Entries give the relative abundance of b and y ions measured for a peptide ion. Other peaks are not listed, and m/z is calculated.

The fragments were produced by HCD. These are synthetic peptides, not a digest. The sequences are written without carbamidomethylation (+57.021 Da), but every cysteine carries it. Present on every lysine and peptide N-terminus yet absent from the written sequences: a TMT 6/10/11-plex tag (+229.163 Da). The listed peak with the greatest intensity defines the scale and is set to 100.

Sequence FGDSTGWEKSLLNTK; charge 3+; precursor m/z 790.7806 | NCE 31
376.2757 <17> <y1>
377.2386 <16> <b1>
434.2601 <4> <b2>
477.3234 <15> <y2>
549.2870 <77> <b3>
591.3663 <31> <y3>
631.4158 <40> <y7^2+>
636.3190 <5> <b4>
695.9371 <9> <y8^2+>
704.4504 <25> <y4>
733.8876 <29> <b9^2+>
777.4036 <24> <b10^2+>
788.9768 <5> <y9^2+>
794.3882 <6> <b6>
833.9457 <36> <b11^2+>
868.0114 <7> <y11^2+>
890.4877 <31> <b12^2+>
904.5665 <17> <y6>
911.5273 <100> <y12^2+>
947.5092 <15> <b13^2+>
969.0408 <5> <y13^2+>
980.4675 <6> <b7>
997.5516 <28> <y14^2+>
998.0330 <31> <b14^2+>
1109.5101 <15> <b8>
1261.8243 <2> <y7>

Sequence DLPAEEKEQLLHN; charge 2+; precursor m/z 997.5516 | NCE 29
133.0608 <1> <y1>
270.1197 <33> <y2>
345.1971 <37> <b1>
383.2037 <7> <y3>
458.2812 <35> <b2>
496.2878 <4> <y4>
555.3340 <3> <b3>
624.3464 <3> <y5>
626.3711 <3> <b4>
685.8820 <5> <b8^2+>
749.9113 <22> <b9^2+>
753.3890 <2> <y6>
755.4137 <7> <b5>
768.9146 <8> <y11^2+>
806.4534 <43> <b10^2+>
825.4567 <19> <y12^2+>
862.9954 <85> <b11^2+>
884.4563 <6> <b6>
931.5248 <100> <b12^2+>
1110.6469 <4> <y7>
1239.6895 <3> <y8>
1241.7142 <4> <b7>
1370.7567 <4> <b8>
1498.8153 <5> <b9>
1536.8219 <10> <y11>
1649.9060 <4> <y12>
1724.9835 <8> <b11>

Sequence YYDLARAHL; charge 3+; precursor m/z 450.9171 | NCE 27
132.1019 <16> <y1>
269.1608 <4> <y2>
284.1717 <3> <y5^2+>
340.1979 <2> <y3>
340.7137 <37> <y6^2+>
393.2336 <8> <b1>
398.2272 <23> <y7^2+>
496.2990 <4> <y4>
506.2767 <17> <b6^2+>
541.7952 <31> <b7^2+>
556.2969 <9> <b2>
567.3362 <17> <y5>
610.3247 <100> <b8^2+>
671.3238 <48> <b3>
680.4202 <3> <y6>
784.4079 <3> <b4>
795.4471 <2> <y7>
958.5105 <1> <y8>

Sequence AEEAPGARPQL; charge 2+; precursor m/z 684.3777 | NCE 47
132.1019 <2> <y1>
260.1605 <12> <y2>
301.2073 <47> <b1>
357.2133 <49> <y3>
430.2499 <57> <b2>
506.2747 <7> <b8^2+>
513.3143 <5> <y4>
559.2925 <100> <b3>
584.3515 <4> <y5>
618.8303 <1> <b10^2+>
630.3297 <67> <b4>
641.3729 <3> <y6>
727.3824 <4> <b5>
738.4257 <16> <y7>
784.4039 <19> <b6>
809.4628 <20> <y8>
855.4410 <8> <b7>
938.5054 <8> <y9>
1067.5480 <3> <y10>

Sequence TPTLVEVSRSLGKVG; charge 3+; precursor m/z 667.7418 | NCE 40
331.2179 <91> <b1>
516.8218 <5> <y8^2+>
529.3184 <23> <b3>
566.3560 <31> <y9^2+>
589.3871 <32> <y4>
606.8611 <8> <b9^2+>
630.8773 <8> <y10^2+>
642.4024 <49> <b4>
680.4115 <9> <y11^2+>
702.4711 <15> <y5>
736.9536 <8> <y12^2+>
741.4708 <31> <b5>
787.4774 <9> <y13^2+>
789.5032 <34> <y6>
836.0038 <100> <y14^2+>
870.5134 <42> <b6>
914.0588 <14> <b13^2+>
1260.7473 <6> <y10>

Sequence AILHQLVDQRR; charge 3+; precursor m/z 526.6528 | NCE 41
175.1190 <100> <y1>
230.1430 <34> <y3^2+>
287.6564 <3> <y4^2+>
301.2073 <27> <b1>
332.7208 <19> <b4^2+>
337.1906 <2> <y5^2+>
393.7327 <3> <y6^2+>
396.7501 <27> <b5^2+>
414.2914 <62> <b2>
453.2921 <3> <b6^2+>
457.7620 <4> <y7^2+>
459.2786 <11> <y3>
527.3754 <78> <b3>
574.3056 <3> <y4>
582.8334 <2> <y9^2+>
639.3755 <2> <y10^2+>
664.4344 <24> <b4>
673.3740 <5> <y5>
702.4197 <5> <b10^2+>
786.4581 <3> <y6>
792.4929 <6> <b5>
914.5167 <2> <y7>
1119.6724 <3> <b8>

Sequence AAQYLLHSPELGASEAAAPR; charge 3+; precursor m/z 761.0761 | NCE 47
175.1190 <12> <y1>
272.1717 <15> <y2>
301.2073 <23> <b1>
343.2088 <5> <y3>
372.2444 <34> <b2>
414.2459 <5> <y4>
485.2831 <14> <y5>
500.3030 <100> <b3>
513.8004 <1> <b7^2+>
557.3163 <1> <b8^2+>
614.3256 <2> <y6>
663.3663 <71> <b4>
701.3577 <3> <y7>
772.3948 <2> <y8>
776.4504 <34> <b5>
829.4163 <6> <y9>
889.5345 <9> <b6>
942.5003 <5> <y10>
1071.5430 <2> <y11>
1168.5957 <6> <y12>
1255.6277 <2> <y13>